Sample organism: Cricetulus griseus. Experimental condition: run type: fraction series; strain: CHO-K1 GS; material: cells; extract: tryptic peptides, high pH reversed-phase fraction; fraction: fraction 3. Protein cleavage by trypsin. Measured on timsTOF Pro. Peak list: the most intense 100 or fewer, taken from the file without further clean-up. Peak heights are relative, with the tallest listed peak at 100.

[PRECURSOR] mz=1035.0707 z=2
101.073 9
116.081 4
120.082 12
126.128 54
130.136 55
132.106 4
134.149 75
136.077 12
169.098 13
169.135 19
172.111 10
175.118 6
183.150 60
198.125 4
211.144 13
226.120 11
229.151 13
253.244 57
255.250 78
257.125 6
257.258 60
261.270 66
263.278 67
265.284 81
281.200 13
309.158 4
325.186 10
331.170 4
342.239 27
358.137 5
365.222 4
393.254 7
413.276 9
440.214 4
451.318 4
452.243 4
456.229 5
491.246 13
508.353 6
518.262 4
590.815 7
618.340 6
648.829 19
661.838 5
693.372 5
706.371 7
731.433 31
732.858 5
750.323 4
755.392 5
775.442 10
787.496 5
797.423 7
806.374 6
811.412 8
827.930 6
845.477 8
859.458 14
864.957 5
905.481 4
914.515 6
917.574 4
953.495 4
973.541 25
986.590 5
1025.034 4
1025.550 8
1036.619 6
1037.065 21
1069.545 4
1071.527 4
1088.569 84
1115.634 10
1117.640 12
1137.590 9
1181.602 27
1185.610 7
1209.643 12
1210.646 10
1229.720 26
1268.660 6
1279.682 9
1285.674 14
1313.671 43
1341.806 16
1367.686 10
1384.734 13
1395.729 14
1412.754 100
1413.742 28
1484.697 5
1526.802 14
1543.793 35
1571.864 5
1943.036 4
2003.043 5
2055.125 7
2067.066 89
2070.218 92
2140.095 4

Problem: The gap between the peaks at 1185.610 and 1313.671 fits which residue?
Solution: The residue mass of glutamine (Q) is 128.059, which matches the gap of 128.061.

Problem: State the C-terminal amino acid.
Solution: L/I, that is, leucine or isoleucine.

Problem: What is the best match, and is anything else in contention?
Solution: (tmtpro)-GAANINQDPQVMLAPLI (confidence 0.95)

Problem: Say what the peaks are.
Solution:
126.128,reporter
130.136,reporter
134.149,reporter
257.125,int(AAN)
325.186,int(PQV)
342.239,y3
358.137,int(NQD)
413.276,y4
440.214,int(DPQV)
456.229,int(PQVM)
731.433,b5
845.477,b6
973.541,b7
1071.527,b8-NH3
1088.569,b8
1185.610,b9
1313.671,b10
1395.729,b11-NH3
1412.754,b11
1543.793,b12

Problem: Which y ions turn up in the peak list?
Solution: y3 and y4.

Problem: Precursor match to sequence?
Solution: The computed m/z is 1035.0729; the error is therefore -2.1 ppm.

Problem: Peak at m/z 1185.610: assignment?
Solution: The peak at m/z 1185.610 comes from b9, that is, the first 9 residues (GAANINQDP), charge 1+.

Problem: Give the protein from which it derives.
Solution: Phosphoglucomutase 1 (Pgm1, A0A8C2N2H1), residues 542 to 558; it is shared, with other genes numbering 1.